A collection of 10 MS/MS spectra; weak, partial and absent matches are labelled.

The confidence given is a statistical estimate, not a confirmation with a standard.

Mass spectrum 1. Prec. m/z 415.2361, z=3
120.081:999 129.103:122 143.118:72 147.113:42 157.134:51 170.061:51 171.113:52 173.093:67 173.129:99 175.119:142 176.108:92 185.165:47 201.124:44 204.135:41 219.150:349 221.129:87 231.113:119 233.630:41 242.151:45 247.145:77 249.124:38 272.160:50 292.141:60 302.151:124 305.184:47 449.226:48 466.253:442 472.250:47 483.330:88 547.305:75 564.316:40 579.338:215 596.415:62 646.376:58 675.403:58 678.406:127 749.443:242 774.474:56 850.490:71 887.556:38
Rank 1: FVFTAVLPH[Carbamidomethyl]R - 0.75
Explained peaks:
ion	m/z
immonium F	120.081
int(AV-CO)	143.118
int(AV)	171.113
int(TA)	173.093
y1+	175.119
a2+	219.150
int(FT-CO)	221.129
int(FT-H2O)	231.113
y3++	233.630
b2+	247.145
int(FT)	249.124
int(TAV)	272.160
int(PH[Carbamidomethyl])	292.141
y3-NH3+	449.226
y3+	466.253
y4+	579.338
y5+	678.406
y6+	749.443
y7+	850.490

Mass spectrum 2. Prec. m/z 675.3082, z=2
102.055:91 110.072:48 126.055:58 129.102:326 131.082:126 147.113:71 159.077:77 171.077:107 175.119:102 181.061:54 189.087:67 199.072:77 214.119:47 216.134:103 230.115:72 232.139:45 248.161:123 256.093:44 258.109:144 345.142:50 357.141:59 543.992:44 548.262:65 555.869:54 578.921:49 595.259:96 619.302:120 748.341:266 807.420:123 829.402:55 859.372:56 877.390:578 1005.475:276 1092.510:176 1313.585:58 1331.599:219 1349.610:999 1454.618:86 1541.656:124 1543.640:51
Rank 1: [Formyl]-TGASKEEANMAGR - 0.65 / TGAS[Formyl]KEEANMAGR - 0.05
Localization is not certain.
Explained peaks (first sequence):
ion	m/z
a1+	102.055
a2+	159.077
y1+	175.119
a3+	230.115
y2+	232.139
b3+	258.109
b4+	345.142
y5+	548.262
y6+	619.302
y7+	748.341
y8-H2O+	859.372
y8+	877.390
y9+	1005.475
y10+	1092.510
prec+	1349.610

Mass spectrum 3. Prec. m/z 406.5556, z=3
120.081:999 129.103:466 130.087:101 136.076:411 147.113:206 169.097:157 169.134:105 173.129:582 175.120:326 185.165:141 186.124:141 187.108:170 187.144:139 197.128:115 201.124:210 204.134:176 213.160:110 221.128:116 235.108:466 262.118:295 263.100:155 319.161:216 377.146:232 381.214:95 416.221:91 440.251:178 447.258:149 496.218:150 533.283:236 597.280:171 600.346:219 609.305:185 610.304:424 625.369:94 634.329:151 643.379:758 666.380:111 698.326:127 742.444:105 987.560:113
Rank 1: VDFNVPVKN[Deamidated]GK - 0.99
Calculated monoisotopic mass: 1216.6452 Da
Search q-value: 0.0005
Order taken from the database: V1-N4, P6-V7
Explained peaks:
ion	m/z
immonium F	120.081
y1-H2O+	129.103
y1-NH3+	130.087
y1+	147.113
y2-H2O+	186.124
a2+	187.108
y2+	204.134
y3+	319.161
int(DFN)	377.146
int(PVKN[Deamidated])	440.251
y4+	447.258
y6+	643.379
y7+	742.444

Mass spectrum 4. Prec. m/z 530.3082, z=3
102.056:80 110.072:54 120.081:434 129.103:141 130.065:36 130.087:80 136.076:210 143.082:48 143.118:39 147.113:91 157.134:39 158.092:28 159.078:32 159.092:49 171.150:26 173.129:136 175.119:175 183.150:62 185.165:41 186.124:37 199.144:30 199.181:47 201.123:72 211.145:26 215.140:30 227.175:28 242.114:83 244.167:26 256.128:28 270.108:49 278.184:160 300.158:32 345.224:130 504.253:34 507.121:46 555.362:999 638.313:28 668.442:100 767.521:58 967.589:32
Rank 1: SSVFTVAEVLPIGLR at M+1 - 0.90
Calculated monoisotopic mass: 1586.9032 Da
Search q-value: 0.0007
Order taken from the database: S1-V6, A7-E8, P11-I12, G13-L14
Explained peaks:
ion	m/z
immonium E	102.056
immonium F	120.081
y1-NH3+	158.092
int(TV-CO)	173.129
y1+	175.119
int(LP-CO)	183.150
int(TV)	201.123
int(LP)	211.145
b3-H2O+	256.128
y5++	278.184
int(VAE)	300.158
y3+	345.224
b5-H2O+	504.253
y5+	555.362
y6+	668.442
y7+	767.521
y9+	967.589

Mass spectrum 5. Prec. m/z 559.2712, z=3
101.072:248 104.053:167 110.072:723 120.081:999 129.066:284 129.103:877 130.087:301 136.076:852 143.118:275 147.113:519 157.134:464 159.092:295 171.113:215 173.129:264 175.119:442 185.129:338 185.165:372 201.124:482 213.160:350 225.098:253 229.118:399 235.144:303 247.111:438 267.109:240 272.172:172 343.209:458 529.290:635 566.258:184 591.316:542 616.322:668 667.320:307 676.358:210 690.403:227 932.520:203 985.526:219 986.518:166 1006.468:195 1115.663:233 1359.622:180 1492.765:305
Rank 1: AGDDVLVHYDPM[Dioxidation]IAK - 0.40
Explained peaks:
ion	m/z
a2+	101.072
immonium M	104.053
immonium H	110.072
b2+	129.066
y1-H2O+	129.103
y1-NH3+	130.087
immonium Y	136.076
y1+	147.113
y2-NH3+	201.124
y5+	591.316
y8+	1006.468

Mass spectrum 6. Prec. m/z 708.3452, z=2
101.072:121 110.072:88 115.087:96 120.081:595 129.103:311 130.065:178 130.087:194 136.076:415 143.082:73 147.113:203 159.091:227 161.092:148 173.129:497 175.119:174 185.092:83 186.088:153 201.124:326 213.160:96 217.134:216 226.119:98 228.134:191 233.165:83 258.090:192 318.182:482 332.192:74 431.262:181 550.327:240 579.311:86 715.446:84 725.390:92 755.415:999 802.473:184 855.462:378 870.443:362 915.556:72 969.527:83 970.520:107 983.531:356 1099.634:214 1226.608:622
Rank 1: STPC[Carbamidomethyl]MLFFVQGK at M+1 - 0.99
Calculated monoisotopic mass: 1413.6785 Da
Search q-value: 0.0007
Order taken from the database: S1-T2, P3-C4, M5-F8, Q10-G11
Explained peaks:
ion	m/z
immonium Q	101.072
immonium F	120.081
y1-H2O+	129.103
y1-NH3+	130.087
y1+	147.113
a2+	161.092
y3+	332.192
y4+	431.262
y8+	969.527
y10+	1226.608

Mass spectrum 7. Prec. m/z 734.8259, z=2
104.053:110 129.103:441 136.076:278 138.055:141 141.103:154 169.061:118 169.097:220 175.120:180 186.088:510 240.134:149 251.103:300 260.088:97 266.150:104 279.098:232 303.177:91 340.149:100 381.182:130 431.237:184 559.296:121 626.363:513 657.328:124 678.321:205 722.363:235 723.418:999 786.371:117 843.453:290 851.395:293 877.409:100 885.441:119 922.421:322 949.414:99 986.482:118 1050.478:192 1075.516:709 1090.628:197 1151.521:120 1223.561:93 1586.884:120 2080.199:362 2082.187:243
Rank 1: ANMTTYEYIM[Oxidation]SK at M+1 - 0.90
Calculated monoisotopic mass: 1466.6422 Da
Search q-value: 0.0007
Order taken from the database: A1-N2, T5-Y6, Y8-I9, M10-K12
Explained peaks:
ion	m/z
immonium M	104.053
y1-H2O+	129.103
immonium Y	136.076
b2-NH3+	169.061
b2+	186.088
y3+	381.182
y5+	657.328
y6+	786.371
y7-CH4SO+	885.441
y8-CH4SO+	986.482
y8+	1050.478
y9+	1151.521

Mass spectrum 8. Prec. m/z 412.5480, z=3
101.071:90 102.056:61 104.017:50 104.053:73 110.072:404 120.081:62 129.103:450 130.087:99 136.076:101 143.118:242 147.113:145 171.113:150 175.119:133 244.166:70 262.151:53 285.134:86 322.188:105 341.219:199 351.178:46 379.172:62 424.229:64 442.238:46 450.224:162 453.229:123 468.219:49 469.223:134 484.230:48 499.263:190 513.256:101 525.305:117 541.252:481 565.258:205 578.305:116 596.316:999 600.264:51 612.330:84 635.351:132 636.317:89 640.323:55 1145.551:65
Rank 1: HFGAAGVPGSHAK - 0.99
Calculated monoisotopic mass: 1234.6207 Da
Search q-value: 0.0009
Order taken from the database: H1-F2, G3-A5, S10-A12
Explained peaks:
ion	m/z
immonium H	110.072
immonium F	120.081
y1-H2O+	129.103
y1-NH3+	130.087
y1+	147.113
b2+	285.134
int(PGSH)	379.172
y4-H2O+	424.229
y4+	442.238
b5+	484.230
y5+	499.263
a6+	513.256
b6+	541.252
y6-H2O+	578.305
y6+	596.316
a7+	612.330
b7+	640.323

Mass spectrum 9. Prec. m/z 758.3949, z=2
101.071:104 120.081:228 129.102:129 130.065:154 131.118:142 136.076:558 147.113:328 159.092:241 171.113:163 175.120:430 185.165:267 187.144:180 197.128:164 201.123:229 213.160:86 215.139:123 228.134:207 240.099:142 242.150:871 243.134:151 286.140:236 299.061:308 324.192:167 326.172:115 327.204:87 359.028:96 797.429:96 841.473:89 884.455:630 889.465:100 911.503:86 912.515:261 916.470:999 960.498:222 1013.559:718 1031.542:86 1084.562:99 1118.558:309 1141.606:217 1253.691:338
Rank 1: ESLTTVSYFLAQR at M+1 - 0.40
Explained peaks:
ion	m/z
immonium Q	101.071
immonium F	120.081
immonium Y	136.076
y1+	175.120
y6+	797.429
y7+	884.455
y9+	1084.562

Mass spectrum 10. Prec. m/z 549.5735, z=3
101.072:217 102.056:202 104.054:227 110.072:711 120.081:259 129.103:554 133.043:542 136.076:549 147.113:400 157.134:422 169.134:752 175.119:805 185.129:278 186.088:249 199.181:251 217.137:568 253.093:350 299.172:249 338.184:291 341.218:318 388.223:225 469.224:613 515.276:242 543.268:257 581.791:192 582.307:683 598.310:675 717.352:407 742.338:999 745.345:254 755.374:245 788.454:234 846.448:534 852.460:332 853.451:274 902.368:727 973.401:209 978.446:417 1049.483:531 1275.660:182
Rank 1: H[Carbamidomethyl]GKYMAC[Carbamidomethyl]C[Carbamidomethyl]LMYR - 0.40 / HGK[Carbamidomethyl]YMAC[Carbamidomethyl]C[Carbamidomethyl]LMYR - 0.25 / [Carbamidomethyl]-HGKYMAC[Carbamidomethyl]C[Carbamidomethyl]LMYR - 0.05
Localization is not certain.
Explained peaks (first sequence):
ion	m/z
immonium M	104.054
immonium H	110.072
immonium C(cam)	133.043
immonium Y	136.076
y1+	175.119
y2+	338.184
y3+	469.224
a4+	515.276
b4+	543.268
y4+	582.307
a6+	717.352
y5+	742.338
b6+	745.345
y6+	902.368
y7+	973.401

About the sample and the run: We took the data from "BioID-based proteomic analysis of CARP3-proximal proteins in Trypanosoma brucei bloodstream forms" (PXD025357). The analysed material came from Trypanosoma brucei. Proteolytic enzyme: trypsin. Acquisition was done on Q Exactive. Note that fragments of known charge are reported as if singly charged.